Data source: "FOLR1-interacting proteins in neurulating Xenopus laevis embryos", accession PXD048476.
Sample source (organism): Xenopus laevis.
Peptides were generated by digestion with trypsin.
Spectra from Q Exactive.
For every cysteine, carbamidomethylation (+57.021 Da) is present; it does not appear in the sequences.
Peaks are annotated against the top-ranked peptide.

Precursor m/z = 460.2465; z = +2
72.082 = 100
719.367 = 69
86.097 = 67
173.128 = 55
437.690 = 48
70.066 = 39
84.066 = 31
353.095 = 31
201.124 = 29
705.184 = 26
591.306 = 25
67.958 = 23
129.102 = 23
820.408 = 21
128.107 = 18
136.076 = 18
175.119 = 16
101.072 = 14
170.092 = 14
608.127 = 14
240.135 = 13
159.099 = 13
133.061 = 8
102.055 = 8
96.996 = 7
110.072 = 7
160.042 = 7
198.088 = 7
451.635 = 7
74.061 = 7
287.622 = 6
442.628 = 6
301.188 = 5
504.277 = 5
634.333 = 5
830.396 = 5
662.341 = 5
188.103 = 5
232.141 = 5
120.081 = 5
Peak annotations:
* 175.119 = y1
* 504.277 = y4
* 591.306 = y5
* 662.341 = y6
* 719.367 = y7
* 820.408 = y8
* 201.124 = b2
* 240.135 = b3-H2O
* 173.128 = a2
* 72.082 = Imm-V
* 74.061 = Imm-T
* 86.097 = Imm-L/I
Top candidate: VTGASLTDR [99%]
Modified residues: none
Elemental formula: C37H66N12O15
Precursor mass error: +1.5 ppm
Share of listed intensity explained: 51%
Bonds covered: 6 of 8
Order taken from the database: L6-D8